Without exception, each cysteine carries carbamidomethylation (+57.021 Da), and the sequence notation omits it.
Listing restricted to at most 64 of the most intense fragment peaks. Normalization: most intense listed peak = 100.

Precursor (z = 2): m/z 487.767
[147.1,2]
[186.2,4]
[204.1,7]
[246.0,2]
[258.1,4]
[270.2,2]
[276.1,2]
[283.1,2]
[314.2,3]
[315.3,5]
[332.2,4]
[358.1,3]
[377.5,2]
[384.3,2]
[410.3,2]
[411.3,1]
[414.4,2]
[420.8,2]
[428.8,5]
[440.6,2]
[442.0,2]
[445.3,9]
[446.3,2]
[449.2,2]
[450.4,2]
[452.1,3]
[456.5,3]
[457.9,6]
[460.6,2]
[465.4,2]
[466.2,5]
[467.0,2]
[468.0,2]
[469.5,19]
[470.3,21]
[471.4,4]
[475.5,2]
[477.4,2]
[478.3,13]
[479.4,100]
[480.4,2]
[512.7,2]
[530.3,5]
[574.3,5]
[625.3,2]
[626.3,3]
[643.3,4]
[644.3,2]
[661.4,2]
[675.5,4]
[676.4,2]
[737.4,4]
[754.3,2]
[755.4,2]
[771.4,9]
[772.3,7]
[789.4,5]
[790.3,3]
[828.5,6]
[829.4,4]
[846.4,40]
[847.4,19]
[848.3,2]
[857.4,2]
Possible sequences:
- KGNTELQGK (99%)
Elemental formula: C40H71N13O15 | Theoretical neutral mass: 973.5193 Da | Matched intensity: 36% | Bond coverage: 7 of 8 | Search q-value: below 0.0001 | Observed mass: 973.519 Da | Order taken from the database: G8-K9
Assigned peaks:
y(2)	204.1
b(3)-NH3	283.1
y(3)-H2O	314.2
y(3)-NH3	315.3
y(3)	332.2
y(4)	445.3
y(4) iso1	446.3
prec-H2O++	478.3
b(5)	530.3
y(5)	574.3
b(6)-H2O	625.3
b(6)-NH3	626.3
y(6)	675.5
y(6) iso1	676.4
b(7)	771.4
y(7)	789.4
y(7) iso1	790.3
y(8)	846.4
y(8) iso1	847.4

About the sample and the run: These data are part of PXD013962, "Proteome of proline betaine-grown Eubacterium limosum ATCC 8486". Source species: Eubacterium limosum. Recorded for this sample: strain: ATCC 8486; material: cells; medium: defined medium with 50 mM proline betaine; treatment: growth substrate proline betaine. Protein digestion was performed with trypsin. MS instrument: Orbitrap Fusion. Fragments were measured at unit resolution, so match them within 0.5 m/z.